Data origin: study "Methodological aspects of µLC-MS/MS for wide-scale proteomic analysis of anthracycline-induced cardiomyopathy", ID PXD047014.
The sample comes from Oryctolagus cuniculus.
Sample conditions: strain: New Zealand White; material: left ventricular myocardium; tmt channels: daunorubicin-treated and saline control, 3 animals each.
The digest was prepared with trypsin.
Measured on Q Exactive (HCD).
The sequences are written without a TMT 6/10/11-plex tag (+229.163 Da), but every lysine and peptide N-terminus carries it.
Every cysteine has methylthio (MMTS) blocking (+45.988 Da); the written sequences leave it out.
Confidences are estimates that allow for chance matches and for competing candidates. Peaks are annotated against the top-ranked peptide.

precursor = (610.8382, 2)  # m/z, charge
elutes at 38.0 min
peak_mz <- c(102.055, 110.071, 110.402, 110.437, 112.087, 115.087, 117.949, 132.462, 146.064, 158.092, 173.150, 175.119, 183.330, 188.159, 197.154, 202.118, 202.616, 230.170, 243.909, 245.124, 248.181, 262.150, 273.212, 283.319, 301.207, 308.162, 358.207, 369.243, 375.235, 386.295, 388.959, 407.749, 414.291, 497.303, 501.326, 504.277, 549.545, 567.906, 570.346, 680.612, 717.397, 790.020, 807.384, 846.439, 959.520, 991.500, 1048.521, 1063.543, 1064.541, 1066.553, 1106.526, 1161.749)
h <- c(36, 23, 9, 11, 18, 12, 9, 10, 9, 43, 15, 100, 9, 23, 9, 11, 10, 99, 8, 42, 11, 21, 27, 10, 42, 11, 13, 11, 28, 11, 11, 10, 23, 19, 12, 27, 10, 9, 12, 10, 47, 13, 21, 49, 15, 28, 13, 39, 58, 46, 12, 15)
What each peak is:
175.119  y(1)
262.150  y(2)
375.235  y(3)
504.277  y(4)
807.384  y(7)
301.207  b(1)
414.291  b(2)
501.326  b(3)
717.397  b(5)
846.439  b(6)
959.520  b(7)
158.092  y(1)-17
245.124  y(2)-17
358.207  y(3)-17
570.346  b(4)-18
273.212  a(1)
386.295  a(2)
102.055  E immonium
112.087  R-17 immonium
230.170  whole tag
Best candidate: ALSSEELSR
Confidence in the match: very strong, 99%
Modifications: only the fixed ones
Monoisotopic mass: 1219.6611 Da
Precursor error: +0.6 ppm
Bonds covered: 7 of 8
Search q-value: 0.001
Taxon: Oryctolagus cuniculus
Precursor neutral mass: 1219.662 Da
Order taken from the database: S4-E5